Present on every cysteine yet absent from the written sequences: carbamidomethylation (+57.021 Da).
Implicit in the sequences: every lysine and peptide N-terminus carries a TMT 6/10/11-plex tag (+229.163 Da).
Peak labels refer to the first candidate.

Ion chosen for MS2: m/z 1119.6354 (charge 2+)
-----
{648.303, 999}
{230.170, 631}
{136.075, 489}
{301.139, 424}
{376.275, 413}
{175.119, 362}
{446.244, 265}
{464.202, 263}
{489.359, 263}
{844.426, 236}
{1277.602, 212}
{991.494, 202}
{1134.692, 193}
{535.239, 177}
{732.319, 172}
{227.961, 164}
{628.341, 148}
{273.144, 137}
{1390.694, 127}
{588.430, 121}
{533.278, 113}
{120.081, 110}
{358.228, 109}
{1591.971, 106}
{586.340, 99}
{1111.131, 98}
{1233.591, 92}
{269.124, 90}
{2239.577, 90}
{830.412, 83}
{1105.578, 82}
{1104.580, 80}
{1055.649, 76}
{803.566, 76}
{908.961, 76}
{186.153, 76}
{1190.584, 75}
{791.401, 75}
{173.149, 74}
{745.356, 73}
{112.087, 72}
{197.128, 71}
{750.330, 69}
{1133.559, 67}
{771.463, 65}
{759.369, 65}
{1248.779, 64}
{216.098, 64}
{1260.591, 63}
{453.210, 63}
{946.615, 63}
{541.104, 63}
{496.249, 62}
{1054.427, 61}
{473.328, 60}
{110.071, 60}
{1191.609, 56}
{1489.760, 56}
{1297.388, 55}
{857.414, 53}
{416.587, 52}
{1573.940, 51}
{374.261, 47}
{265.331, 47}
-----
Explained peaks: 120.081 (F immonium); 230.170 (whole tag); 376.275 (y1); 446.244 (b2); 489.359 (y2); 533.278 (b3); 588.430 (y3); 648.303 (b4); 745.356 (b5); 844.426 (b6); 946.615 (y7); 991.494 (b7); 1104.580 (b8); 1105.578 (b8 13C); 1111.131 (parent-NH3²⁺); 1134.692 (y9); 1191.609 (b9); 1573.940 (y13-NH3)
Sequence: TDSDPVFLSTGSTLVIK [99%]
PTMs: only the fixed ones
Elemental formula: C95[13C]8H170N20[15N]2O32
Calculated monoisotopic mass: 2237.2561 Da
Precursor mass error: +0.1 ppm
Explained intensity: 44%
Precursor neutral mass: 2237.256 Da

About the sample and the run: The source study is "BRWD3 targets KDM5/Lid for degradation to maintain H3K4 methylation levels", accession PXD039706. Species of origin: Drosophila melanogaster. Recorded for this sample: material: embryos; time: 18-24 h after egg laying; extract: anti-HA immunoprecipitation; mixed conditions: BRWD3-HA IP and Oregon-R control IP, 3 replicates each. The protease used was trypsin. Acquisition details: instrument Orbitrap Fusion, fragmentation HCD.